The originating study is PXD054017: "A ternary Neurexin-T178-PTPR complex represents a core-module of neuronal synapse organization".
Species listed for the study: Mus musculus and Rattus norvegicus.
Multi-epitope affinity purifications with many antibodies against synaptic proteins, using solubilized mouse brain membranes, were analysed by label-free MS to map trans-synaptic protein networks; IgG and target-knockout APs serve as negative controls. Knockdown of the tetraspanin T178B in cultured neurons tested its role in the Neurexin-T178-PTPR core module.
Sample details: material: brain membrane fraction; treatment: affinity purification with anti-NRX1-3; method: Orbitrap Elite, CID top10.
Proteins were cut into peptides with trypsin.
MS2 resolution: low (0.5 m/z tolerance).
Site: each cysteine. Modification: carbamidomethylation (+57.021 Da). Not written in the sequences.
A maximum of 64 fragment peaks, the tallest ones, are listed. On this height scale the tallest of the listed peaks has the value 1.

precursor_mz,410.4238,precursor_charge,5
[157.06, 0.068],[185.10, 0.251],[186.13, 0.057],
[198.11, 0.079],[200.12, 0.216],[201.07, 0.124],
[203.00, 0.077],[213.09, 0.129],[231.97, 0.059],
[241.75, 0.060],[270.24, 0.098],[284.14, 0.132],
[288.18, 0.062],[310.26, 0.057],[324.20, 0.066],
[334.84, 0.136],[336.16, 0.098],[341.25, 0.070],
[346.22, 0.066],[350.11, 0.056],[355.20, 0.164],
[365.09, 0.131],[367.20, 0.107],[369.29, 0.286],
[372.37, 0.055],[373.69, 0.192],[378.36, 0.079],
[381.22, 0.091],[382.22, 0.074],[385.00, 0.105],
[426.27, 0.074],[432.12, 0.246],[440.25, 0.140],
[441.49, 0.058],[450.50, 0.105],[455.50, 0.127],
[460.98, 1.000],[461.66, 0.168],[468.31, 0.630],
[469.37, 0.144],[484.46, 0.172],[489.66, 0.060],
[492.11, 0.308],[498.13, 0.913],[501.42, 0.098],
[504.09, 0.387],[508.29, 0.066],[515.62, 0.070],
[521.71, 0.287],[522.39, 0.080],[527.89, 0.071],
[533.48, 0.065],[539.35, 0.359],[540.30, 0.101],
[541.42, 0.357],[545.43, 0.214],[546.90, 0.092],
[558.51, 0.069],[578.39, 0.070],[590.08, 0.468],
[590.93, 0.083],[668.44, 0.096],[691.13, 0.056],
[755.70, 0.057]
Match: VLALAAESDPNVRTEGHLR
Estimated probability: 99%
Runners-up: none in contention
Formula: C87H146N28O29
Mass error: +0.8 ppm
Share of listed intensity explained: 45%
Bonds covered: 8 of 18
Precursor neutral mass: 2047.083 Da
Explained peaks:
460.98  y12^3
468.31  b5
590.08  y10^2
504.09  y13^3
539.35  b6
541.42  y9^2 or b11^2
185.10  a2
432.12  y11^3
484.46  b10^2 or y8^2
469.37  b5+i
284.14  b3
213.09  b2
540.30  b6+i
270.24  y2-H2O or b6^2
668.44  b7
157.06  y1-H2O
288.18  y2